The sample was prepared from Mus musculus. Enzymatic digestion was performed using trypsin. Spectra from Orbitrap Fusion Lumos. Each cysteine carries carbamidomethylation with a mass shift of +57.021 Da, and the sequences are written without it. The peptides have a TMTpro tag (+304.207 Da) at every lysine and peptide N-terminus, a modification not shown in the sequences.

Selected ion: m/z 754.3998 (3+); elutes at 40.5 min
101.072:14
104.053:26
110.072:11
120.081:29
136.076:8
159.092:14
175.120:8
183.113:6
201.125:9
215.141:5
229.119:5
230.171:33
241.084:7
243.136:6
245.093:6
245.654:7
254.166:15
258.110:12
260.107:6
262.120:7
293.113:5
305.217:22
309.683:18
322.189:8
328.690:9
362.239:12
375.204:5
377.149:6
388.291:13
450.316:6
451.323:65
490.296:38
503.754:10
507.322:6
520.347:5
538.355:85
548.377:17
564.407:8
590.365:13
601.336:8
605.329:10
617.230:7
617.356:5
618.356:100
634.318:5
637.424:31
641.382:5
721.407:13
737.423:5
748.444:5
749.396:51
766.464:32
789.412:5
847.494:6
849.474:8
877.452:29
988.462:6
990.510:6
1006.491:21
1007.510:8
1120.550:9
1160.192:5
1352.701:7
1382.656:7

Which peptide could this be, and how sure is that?
GQQMQENFDIEVSK (0.99)

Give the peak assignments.
y_1 451.323 | y_2 538.355 | y_3 637.424 | y_4 766.464 | b_1 362.239 | b_2 490.296 | b_3 618.356 | b_4 749.396 | b_5 877.452 | b_6 1006.491 | b_7 1120.550 | b_9 1382.656 | y_2-H2O 520.347 | y_4-H2O 748.444 | b_3-NH3 601.336 | a_3 590.365 | a_4 721.407 | internal-DI-CO 201.125 | internal-IE-CO 215.141 | internal-DI 229.119 | internal-IE 243.136 | internal-QE 258.110 | internal-QM 260.107 | internal-NF 262.120 | internal-NFD 377.149 | Q immonium 101.072 | M immonium 104.053 | F immonium 120.081 | tag ion 305.217

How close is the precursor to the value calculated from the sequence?
Computed m/z 754.3958, giving +5.3 ppm error.

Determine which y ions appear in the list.
y1, y2, y3 and y4.

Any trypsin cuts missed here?
No missed sites.